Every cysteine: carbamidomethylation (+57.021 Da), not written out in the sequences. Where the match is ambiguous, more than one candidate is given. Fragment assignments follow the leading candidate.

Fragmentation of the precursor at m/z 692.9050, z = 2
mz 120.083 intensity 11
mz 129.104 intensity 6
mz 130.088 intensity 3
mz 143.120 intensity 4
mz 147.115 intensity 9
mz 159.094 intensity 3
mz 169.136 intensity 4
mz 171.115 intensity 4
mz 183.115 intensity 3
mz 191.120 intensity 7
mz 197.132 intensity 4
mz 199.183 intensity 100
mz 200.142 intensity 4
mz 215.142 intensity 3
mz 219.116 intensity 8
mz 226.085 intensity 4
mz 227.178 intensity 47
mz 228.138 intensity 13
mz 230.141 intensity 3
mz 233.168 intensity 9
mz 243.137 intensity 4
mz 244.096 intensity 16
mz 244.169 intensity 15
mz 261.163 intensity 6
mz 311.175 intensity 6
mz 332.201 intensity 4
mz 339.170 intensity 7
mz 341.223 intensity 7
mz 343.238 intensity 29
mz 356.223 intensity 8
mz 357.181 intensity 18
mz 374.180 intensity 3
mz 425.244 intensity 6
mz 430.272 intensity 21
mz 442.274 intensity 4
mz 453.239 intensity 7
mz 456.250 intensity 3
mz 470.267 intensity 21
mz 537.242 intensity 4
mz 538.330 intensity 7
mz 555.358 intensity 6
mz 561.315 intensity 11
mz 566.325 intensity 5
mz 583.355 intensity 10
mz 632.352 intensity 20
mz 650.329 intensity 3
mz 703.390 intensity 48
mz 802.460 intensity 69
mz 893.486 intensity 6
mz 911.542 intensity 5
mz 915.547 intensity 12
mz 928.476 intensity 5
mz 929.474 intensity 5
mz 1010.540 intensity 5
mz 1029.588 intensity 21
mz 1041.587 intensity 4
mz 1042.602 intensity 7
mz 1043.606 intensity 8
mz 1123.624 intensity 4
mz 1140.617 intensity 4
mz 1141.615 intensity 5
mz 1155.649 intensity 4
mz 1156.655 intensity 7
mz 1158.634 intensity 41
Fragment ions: y1 (147.115); y3 (343.238); y4 (430.272); y5 (561.315); y6 (632.352); y7 (703.390); y8 (802.460); y9 (915.547); y10 (1029.588); y11 (1158.634); b2 (227.178); b3 (356.223); b4 (470.267); b5 (583.355); y1-H2O (129.104); y1-NH3 (130.088); y11-H2O (1140.617); y11-NH3 (1141.615); b4-NH3 (453.239); b5-NH3 (566.325); a2 (199.183); a4 (442.274); a5 (555.358); VA-CO internal (143.120); PV-CO internal (169.136); VA internal (171.115); PV internal (197.132); NI-CO internal (200.142); IE-CO internal (215.142); EN-H2O internal (226.085); NI internal (228.138); IE internal (243.137); EN internal (244.096); IEN-H2O internal (339.170); IEN internal (357.181); ENIV internal (456.250)
Best match: LIENIVAAMSPVK
Estimated probability: 0.99
Modified residues: none; Monoisotopic mass: 1383.7796 Da; Precursor error: +11.5 ppm; Backbone bonds with an ion: 10 of 12; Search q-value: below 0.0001; Observed mass: 1383.795 Da

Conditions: Conditions of this sample: material: bacterial cells; medium: meat simulation medium; time: exponential growth phase. Protein cleavage by trypsin. The instrument in this experiment was Q Exactive HF-X; ions were fragmented by HCD.